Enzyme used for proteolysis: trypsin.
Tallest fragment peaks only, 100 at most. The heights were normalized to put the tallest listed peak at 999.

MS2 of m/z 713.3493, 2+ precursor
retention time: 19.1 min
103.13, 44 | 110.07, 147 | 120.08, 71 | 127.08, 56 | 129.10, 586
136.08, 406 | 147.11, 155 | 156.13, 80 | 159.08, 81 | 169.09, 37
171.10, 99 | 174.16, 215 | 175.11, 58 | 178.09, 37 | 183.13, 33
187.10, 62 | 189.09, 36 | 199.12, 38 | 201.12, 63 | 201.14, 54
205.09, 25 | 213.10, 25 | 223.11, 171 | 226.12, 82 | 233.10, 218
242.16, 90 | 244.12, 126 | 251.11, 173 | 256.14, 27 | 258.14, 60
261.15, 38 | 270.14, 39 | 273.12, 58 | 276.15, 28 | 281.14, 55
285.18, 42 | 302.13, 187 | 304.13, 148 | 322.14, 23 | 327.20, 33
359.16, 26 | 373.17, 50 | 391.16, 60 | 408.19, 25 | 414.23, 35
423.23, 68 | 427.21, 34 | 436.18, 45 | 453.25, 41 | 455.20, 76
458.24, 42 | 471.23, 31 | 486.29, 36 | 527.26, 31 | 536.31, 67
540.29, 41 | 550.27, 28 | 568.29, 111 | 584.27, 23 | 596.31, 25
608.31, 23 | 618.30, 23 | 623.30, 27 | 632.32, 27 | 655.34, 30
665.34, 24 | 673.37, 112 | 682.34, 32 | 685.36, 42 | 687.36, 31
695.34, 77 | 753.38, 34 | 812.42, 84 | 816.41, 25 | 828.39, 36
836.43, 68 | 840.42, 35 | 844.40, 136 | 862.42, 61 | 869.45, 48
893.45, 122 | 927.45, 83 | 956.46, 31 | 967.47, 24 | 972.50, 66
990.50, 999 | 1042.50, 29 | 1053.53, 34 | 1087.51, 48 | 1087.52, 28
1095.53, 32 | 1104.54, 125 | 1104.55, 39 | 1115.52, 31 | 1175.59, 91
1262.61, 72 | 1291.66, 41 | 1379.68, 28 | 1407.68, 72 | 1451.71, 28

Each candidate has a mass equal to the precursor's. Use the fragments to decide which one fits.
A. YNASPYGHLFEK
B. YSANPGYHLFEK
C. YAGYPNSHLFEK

B

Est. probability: 90%
Labelled peaks: 110.07 (immonium H), 120.08 (immonium F), 129.10 (y1-H2O), 136.08 (immonium Y), 223.11 (a2), 233.10 (b2-H2O), 273.12 (int(SAN)), 276.15 (y2), 304.13 (b3-H2O), 322.14 (b3), 408.19 (a4), 423.23 (y3), 436.18 (b4), 455.20 (int(PGYH)), 527.26 (int(HLFE)), 536.31 (y4), 568.29 (int(PGYHL)), 623.30 (y11-NH3++), 673.37 (y5), 836.43 (y6), 893.45 (y7), 972.50 (y8-H2O), 990.50 (y8), 1087.52 (y9-NH3), 1104.55 (y9), 1175.59 (y10), 1262.61 (y11)